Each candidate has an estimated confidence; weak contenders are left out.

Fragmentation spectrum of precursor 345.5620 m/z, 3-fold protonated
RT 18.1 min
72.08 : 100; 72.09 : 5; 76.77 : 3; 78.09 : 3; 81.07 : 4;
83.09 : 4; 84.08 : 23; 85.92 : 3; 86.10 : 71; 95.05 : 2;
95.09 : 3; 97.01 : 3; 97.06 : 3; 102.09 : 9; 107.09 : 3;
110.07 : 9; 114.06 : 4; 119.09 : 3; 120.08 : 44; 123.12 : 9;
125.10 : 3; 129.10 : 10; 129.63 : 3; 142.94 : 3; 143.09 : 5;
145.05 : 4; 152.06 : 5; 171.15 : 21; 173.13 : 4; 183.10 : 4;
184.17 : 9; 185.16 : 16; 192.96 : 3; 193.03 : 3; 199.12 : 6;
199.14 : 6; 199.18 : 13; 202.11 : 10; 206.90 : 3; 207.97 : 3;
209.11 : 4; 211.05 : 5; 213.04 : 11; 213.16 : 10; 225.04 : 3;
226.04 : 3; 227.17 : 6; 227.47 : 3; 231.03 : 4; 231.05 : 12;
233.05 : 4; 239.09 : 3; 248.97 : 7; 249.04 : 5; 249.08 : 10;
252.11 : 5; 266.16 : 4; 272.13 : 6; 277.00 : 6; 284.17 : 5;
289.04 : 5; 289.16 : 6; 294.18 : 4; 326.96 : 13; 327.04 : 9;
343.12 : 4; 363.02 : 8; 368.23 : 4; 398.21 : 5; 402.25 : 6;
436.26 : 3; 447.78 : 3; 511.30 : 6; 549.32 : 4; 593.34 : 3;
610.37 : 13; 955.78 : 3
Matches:
* VVLLVINHK (prob. 99%)
Precursor mass error: -0.6 ppm | Explained intensity: 42% | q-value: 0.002 | Species: Homo sapiens | Precursor neutral mass: 1033.664 Da | Stretches of unproven order: H8-K9
Marked peaks:
- 72.08: immonium V
- 84.08: immonium K-NH3
- 86.10: immonium L/I
- 110.07: immonium H
- 129.10: y1-H2O
- 171.15: a2
- 199.14: b2
- 266.16: y2-H2O
- 284.17: y2
- 398.21: y3
- 511.30: y4
- 593.34: y5-NH3
- 610.37: y5

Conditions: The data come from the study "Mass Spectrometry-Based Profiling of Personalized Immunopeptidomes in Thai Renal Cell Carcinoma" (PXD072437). The origin of the sample is Homo sapiens. Sample details: material: kidney tumour tissue; clinical group: renal cell carcinoma; extract: HLA class I immunopeptides (W6/32 immunoprecipitation); fraction: 3. Which protease was used? None; the peptides were measured undigested. Data were collected on Q Exactive HF.